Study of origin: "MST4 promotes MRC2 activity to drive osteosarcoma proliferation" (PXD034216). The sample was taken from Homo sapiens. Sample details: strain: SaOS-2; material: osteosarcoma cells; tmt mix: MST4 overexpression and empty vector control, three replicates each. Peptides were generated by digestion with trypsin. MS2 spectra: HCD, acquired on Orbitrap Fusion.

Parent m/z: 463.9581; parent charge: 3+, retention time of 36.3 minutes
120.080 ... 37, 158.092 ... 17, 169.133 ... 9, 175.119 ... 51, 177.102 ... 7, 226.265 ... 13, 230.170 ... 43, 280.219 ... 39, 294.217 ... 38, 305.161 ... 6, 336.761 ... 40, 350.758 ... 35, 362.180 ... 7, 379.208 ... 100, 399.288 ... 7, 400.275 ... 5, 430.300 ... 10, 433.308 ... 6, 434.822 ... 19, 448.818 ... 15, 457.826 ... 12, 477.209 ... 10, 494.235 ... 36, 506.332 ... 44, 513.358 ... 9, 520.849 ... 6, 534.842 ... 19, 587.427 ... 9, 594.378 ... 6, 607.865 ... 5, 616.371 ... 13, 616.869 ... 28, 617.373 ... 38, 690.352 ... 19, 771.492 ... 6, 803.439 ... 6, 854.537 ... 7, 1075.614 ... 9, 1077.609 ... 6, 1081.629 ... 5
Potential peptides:
  [+229.1629]-K[+229.1629]LPVN[+0.9840]GFR (prob. 99%)
PTMs: a TMT 6/10/11-plex tag on the N-terminus, a TMT 6/10/11-plex tag on K1 and deamidation on N5
Monoisotopic mass: 1388.8546 Da
Precursor error: -1.5 ppm
Protein: DNA topoisomerase 2-beta (TOP2B, Q02880)
Location: 282-289
Order not shown by the fragments: none
Fragment ions:
120.080: Imm-F
158.092: y1-NH3
175.119: y1
230.170: whole tag
294.217: b1++
305.161: y2-NH3
350.758: b2++
362.180: y3-NH3
379.208: y3
399.288: b3++
448.818: b4++
477.209: y4-NH3
494.235: y4
506.332: b5++
534.842: b6++
587.427: b1
690.352: y6
803.439: y7